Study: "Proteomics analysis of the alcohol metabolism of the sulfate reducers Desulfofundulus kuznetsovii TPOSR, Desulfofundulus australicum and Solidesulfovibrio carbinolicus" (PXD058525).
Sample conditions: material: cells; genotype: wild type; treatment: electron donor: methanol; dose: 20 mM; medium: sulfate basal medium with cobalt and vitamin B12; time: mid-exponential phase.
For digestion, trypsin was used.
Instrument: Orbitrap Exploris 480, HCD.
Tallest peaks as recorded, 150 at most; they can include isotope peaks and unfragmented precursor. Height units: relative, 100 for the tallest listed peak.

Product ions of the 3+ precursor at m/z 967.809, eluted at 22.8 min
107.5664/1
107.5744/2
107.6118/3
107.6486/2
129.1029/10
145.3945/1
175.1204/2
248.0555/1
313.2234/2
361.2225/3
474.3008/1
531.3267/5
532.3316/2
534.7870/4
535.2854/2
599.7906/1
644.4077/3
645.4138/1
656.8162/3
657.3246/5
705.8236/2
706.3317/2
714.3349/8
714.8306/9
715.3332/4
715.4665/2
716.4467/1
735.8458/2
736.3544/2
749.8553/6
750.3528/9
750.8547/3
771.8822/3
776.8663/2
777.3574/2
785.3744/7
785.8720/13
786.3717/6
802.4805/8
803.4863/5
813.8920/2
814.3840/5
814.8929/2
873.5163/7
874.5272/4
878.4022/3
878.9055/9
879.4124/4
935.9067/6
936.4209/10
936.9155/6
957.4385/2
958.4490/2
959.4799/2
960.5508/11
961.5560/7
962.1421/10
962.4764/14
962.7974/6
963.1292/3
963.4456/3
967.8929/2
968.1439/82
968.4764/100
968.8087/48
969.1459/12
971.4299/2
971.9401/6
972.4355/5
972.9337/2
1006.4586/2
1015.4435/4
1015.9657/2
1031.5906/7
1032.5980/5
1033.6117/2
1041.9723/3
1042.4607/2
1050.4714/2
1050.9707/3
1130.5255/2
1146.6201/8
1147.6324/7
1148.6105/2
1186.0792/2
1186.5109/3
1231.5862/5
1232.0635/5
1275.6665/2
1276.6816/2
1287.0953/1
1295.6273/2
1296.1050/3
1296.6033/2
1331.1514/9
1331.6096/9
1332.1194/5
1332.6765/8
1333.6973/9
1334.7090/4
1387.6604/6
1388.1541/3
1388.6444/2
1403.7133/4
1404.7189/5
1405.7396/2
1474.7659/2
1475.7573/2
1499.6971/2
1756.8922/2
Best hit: KLAQGGRGQGDEDDAAGEDASASALGLSVR (confidence 99%)
PTMs: none
Monoisotopic mass: 2900.3860 Da
Precursor neutral mass: 2900.405 Da
Fragment ions: 962.4764 is parent-NH3(3+) iso1, 960.5508 is y10, 962.1421 is parent-NH3(3+), 714.8306 is b14(2+) iso1, 750.3528 is b15(2+) iso1, 714.3349 is b14(2+), 1332.6765 is y14, 1146.6201 is y12, 802.4805 is y8, 961.5560 is y10 iso1, 873.5163 is y9, 1147.6324 is y12 iso1, 785.3744 is b16(2+), 1031.5906 is y11, 749.8553 is b15(2+), 935.9067 is b19(2+), 531.3267 is y5, 1032.5980 is y11 iso1, 803.4863 is y8 iso1, 1404.7189 is y15 iso1, 1403.7133 is y15, 715.3332 is b14(2+) iso2, 534.7870 is b11(2+), 874.5272 is y9 iso1, 878.4022 is b18(2+), 750.8547 is b15(2+) iso2, 644.4077 is y6, 656.8162 is b13(2+), 361.2225 is y3, 1041.9723 is b22-NH3(2+), 1050.9707 is b22(2+) iso1, 1275.6665 is y13, 971.4299 is b20(2+), 535.2854 is b11(2+) iso1, 776.8663 is b16-NH3(2+), 532.3316 is y5 iso1, 1474.7659 is y16, 1295.6273 is b13-NH3, 175.1204 is y1, 1050.4714 is b22(2+), 705.8236 is b14-NH3(2+), 1475.7573 is y16 iso1, 813.8920 is b17(2+), 706.3317 is b14-NH3(2+) iso1, 313.2234 is b3, 645.4138 is y6 iso1, 474.3008 is y4